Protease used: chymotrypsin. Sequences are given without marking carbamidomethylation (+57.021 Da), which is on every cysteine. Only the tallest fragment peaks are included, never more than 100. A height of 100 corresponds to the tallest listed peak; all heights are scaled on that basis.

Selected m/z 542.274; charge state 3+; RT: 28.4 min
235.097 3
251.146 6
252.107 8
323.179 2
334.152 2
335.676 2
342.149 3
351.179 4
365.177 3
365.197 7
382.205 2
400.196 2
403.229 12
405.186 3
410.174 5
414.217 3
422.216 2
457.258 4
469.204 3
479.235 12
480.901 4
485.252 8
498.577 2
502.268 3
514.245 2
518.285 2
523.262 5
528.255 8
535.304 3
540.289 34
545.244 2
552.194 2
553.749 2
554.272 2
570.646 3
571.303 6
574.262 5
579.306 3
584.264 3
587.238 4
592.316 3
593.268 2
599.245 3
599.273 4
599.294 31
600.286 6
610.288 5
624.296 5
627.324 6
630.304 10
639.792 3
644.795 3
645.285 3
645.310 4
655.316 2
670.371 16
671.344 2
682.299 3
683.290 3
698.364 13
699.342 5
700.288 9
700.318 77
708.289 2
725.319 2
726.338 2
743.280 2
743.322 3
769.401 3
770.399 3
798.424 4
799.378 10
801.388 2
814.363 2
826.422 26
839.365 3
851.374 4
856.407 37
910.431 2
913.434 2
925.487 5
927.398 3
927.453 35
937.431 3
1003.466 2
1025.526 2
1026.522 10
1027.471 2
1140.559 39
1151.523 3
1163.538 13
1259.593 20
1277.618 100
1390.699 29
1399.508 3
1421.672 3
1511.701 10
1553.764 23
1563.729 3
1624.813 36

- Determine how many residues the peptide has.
  A total of 14 residues.

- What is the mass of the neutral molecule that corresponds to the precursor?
  The value is 1623.800 Da, the product of (m/z − 1.00728) and 3.

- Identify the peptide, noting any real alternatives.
  1. AYIHNVAGVCHRDL, probability 0.99

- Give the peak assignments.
  1277.618 (y11); 700.318 (y5); 1140.559 (y10); 856.407 (y7); 927.453 (y8); 540.289 (y4); 599.294 (b5); 1390.699 (y12); 826.422 (b8); 1553.764 (y13); 1259.593 (y11-H2O); 670.371 (a6); 698.364 (b6); 403.229 (y3); 1026.522 (y9); 630.304 (y11-H2O++); 799.378 (y6); 252.107 (int HN); 485.252 (b4); 528.255 (int YIHN); 571.303 (a5); 925.487 (b9); 523.262 (y4-NH3); 351.179 (int HNV); 457.258 (a4); 798.424 (a8); 683.290 (y5-NH3); 769.401 (b7); 770.399 (b7 isotope); 414.217 (int YIH); 342.149 (y5-NH3++); 910.431 (y8-NH3); 422.216 (int HNVA); 400.196 (y6++)

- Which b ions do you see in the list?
  b4, b5, b6, b7, b8 and b9.

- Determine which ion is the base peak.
  m/z 1277.618 is identified as y11, representing the last 11 residues (HNVAGVCHRDL), charge 1+.

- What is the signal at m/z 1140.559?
  For m/z 1140.559, the assignment is y10: the last 10 residues (NVAGVCHRDL), charge 1+.